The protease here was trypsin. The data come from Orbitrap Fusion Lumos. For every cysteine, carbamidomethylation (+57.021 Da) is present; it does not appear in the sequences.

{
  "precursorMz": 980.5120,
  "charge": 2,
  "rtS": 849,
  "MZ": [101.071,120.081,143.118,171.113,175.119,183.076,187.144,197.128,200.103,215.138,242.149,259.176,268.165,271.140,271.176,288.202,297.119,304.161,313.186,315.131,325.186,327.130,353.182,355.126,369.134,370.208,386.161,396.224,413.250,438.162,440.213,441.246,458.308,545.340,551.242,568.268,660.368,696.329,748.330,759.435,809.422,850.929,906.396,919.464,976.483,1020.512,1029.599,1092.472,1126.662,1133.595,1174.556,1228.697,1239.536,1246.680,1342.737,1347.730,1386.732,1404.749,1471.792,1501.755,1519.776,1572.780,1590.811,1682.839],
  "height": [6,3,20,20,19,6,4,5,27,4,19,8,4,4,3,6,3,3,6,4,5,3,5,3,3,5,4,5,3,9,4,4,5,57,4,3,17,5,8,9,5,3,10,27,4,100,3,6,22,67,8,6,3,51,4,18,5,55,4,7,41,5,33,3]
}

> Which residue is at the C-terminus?
Arginine, i.e. R.

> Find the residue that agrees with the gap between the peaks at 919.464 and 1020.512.
Delta = 101.048; match: threonine (T) (residue mass 101.048).

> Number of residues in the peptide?
19 residues long.

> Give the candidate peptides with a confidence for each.
GLAQADGTLITCVDSGILR
Est. probability: 0.99

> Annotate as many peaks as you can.
y1 = 175.119, y2 = 288.202, y4 = 458.308, y5 = 545.340, y6 = 660.368, y7 = 759.435, y8 = 919.464, y9 = 1020.512, y10 = 1133.595, y11 = 1246.680, y12 = 1347.730, y13 = 1404.749, y14 = 1519.776, y15 = 1590.811, b2 = 171.113, b3 = 242.149, b4 = 370.208, b5 = 441.246, y2-NH3 = 271.176, y13-H2O = 1386.732, y14-H2O = 1501.755, y16-H2O++ = 850.929, b4-NH3 = 353.182, b8-H2O = 696.329, b9-H2O = 809.422, a2 = 143.118, a5 = 413.250, internal TL-CO = 187.144, internal TL-H2O = 197.128, internal AQ = 200.103, internal TL = 215.138, internal AQA = 271.140, internal LAQ = 313.186, internal QAD = 315.131, imm. Q = 101.071

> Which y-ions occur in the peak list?
y1, y2, y4, y5, y6, y7, y8, y9, y10, y11, y12, y13, y14 and y15.

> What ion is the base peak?
m/z 1020.512 is labelled y9, which refers to the last 9 residues (TCVDSGILR), charge 1+.